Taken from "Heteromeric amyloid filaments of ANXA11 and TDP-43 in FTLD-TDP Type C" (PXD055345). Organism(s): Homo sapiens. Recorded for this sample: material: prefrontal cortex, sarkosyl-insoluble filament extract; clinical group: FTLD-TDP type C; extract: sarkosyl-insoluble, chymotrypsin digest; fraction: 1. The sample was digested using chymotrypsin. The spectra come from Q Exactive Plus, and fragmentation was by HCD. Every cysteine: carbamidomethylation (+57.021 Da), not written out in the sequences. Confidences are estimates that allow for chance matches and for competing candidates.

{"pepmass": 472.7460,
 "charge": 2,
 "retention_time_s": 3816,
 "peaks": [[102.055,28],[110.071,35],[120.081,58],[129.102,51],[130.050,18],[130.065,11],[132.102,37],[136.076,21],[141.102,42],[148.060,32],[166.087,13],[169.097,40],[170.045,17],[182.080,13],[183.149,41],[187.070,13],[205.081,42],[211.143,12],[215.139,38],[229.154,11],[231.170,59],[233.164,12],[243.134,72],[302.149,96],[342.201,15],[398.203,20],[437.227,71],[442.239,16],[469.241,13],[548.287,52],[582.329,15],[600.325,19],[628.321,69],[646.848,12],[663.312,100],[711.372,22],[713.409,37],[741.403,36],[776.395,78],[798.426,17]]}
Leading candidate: APLDERML
Reliability: 0.99
Alternatives: nothing close
Chemical formula: C40H69N11O13S; Theoretical neutral mass: 943.4797 Da; Error: -2.4 ppm; Share of listed intensity explained: 32%; Bond coverage: 5 of 7; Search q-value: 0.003; Precursor neutral mass: 943.477 Da; Order not shown by the fragments: E5-M7
Ions assigned: {"y5": 663.312, "y6": 776.395, "y7^2+": 437.227, "y4": 548.287, "a2": 141.102, "b2": 169.097, "y1": 132.102, "imm E": 102.055}